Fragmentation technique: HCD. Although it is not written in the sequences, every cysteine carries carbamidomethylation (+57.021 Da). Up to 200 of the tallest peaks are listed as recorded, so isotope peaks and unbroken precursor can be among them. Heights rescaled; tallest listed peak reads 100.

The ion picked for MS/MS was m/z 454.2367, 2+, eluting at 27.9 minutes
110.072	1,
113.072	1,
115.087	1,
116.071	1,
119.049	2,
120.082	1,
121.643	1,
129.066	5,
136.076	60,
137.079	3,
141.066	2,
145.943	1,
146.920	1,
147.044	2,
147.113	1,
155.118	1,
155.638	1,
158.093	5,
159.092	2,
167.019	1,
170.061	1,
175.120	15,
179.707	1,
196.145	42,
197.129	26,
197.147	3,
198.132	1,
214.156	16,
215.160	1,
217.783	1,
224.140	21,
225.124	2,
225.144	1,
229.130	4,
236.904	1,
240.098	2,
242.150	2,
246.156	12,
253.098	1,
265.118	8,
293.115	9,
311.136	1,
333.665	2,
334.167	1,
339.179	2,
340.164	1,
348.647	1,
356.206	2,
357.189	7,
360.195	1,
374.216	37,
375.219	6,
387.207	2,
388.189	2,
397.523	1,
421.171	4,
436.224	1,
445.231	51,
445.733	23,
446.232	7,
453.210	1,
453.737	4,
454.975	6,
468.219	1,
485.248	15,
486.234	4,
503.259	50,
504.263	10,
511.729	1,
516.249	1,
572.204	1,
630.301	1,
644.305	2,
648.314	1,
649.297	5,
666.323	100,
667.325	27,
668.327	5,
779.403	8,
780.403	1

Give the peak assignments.
175.120 y1+ +R, 246.156 y2+ +A, 374.216 y3+ +Q, 503.259 y4+ +E, 666.323 y5+ +Y, 333.665 y5++, 779.403 y6+ +L, 242.150 b2+ +QL, 158.093 y1-NH3+, 229.130 y2-NH3+, 356.206 y3-H2O+, 357.189 y3-NH3+, 485.248 y4-H2O+, 486.234 y4-NH3+, 648.314 y5-H2O+, 649.297 y5-NH3+, 224.140 b2-H2O+, 225.124 b2-NH3+, 387.207 b3-H2O+, 388.189 b3-NH3+, 516.249 b4-H2O+, 644.305 b5-H2O+, 214.156 a2+, 445.231 precursor-H2O++, 265.118 int(YE-CO), 293.115 int(YE), 421.171 int(YEQ), 136.076 Y immonium, 137.079 Y immonium isotope, 215.160 a2+ isotope, 225.144 b2-H2O+ isotope, 334.167 y5++ isotope, 375.219 y3+ isotope, 445.733 precursor-H2O++ isotope, 446.232 precursor-H2O++ 2nd isotope, 504.263 y4+ isotope, 667.325 y5+ isotope, 668.327 y5+ 2nd isotope, 780.403 y6+ isotope

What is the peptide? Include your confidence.
QLYEQAR (prob. 99%)

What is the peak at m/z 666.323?
The ion y5+ accounts for m/z 666.323: the last 5 residues (YEQAR), charge 1+.

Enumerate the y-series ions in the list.
y1, y2, y3, y4, y5 and y6.